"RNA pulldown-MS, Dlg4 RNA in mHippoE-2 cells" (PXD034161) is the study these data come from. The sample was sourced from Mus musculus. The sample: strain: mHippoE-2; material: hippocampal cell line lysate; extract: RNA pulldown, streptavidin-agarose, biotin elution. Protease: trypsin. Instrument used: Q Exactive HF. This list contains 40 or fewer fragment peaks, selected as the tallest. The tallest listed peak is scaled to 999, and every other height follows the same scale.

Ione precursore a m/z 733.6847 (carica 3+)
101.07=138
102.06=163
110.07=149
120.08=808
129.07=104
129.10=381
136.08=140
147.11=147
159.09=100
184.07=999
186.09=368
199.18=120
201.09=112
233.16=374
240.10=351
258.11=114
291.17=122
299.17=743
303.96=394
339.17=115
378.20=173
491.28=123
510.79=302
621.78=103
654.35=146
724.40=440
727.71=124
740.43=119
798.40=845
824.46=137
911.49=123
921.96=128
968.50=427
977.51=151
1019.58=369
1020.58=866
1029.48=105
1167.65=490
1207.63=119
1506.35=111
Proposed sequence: EQVC[Carbamidomethyl]SWLAEQGLGSYLSSGK (probable)
Modifications: carbamidomethylation on C4 | Elemental formula: C95H147N25O33S | Theoretical neutral mass: 2198.0314 Da | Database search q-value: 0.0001 | Source protein: Liprin-beta-1 (Ppfibp1, Q8C8U0) | Taxon: Mus musculus | Stretches of unproven order: E1-Q2, V3-Q10, G13-S14, S18-G19
Fragment assignments:
101.07 immonium Q
102.06 a1
129.10 y1-H2O
136.08 immonium Y
147.11 y1
159.09 immonium W
240.10 b2-H2O
258.11 b2
291.17 y3
299.17 int. QGL
339.17 b3-H2O
378.20 y4
491.28 y5
654.35 y6
798.40 y8
911.49 y9
968.50 y10